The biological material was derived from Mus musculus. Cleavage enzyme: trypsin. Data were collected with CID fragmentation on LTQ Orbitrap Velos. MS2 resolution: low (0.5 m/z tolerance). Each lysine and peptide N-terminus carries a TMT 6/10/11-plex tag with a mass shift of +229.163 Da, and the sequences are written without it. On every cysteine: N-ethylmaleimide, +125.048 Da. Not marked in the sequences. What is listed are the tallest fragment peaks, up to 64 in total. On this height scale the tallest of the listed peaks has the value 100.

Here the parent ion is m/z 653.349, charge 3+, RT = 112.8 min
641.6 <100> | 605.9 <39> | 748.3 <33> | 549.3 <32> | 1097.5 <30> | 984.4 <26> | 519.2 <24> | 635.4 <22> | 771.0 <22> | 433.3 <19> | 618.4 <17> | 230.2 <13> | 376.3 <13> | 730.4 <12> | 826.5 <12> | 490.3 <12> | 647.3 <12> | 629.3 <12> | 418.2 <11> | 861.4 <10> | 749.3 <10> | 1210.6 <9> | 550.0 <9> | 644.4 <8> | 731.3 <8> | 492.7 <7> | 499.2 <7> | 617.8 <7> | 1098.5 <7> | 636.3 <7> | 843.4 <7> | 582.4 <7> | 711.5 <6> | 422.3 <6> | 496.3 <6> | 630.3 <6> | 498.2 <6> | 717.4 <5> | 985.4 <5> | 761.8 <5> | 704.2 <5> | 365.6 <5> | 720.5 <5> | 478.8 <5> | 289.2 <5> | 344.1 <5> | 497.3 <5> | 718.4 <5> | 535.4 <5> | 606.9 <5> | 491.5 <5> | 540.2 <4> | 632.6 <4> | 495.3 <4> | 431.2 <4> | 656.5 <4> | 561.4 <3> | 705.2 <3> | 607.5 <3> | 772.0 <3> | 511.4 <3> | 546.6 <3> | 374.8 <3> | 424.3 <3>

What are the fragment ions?
289.2 (y2); 418.2 (y3); 519.2 (y4); 647.3 (y5); 748.3 (y6); 861.4 (y7); 431.2 (y7^2+); 984.4 (b6); 1097.5 (b7); 549.3 (b7^2+); 1210.6 (b8); 605.9 (b8^2+); 656.5 (b9^2+); 720.5 (b10^2+); 771.0 (b11^2+); 629.3 (y5-18); 730.4 (y6-18); 843.4 (y7-18); 540.2 (b7-18^2+); 826.5 (b12-18^2+); 749.3 (y6 isotope); 985.4 (b6 isotope); 1098.5 (b7 isotope)

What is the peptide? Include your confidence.
LQGLCDLLTQTENR
Chance of being right: 0.99
Alternatives: none found

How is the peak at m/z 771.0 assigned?
At m/z 771.0: b11^2+, corresponding to the first 11 residues (LQGLCDLLTQT), charge 2+.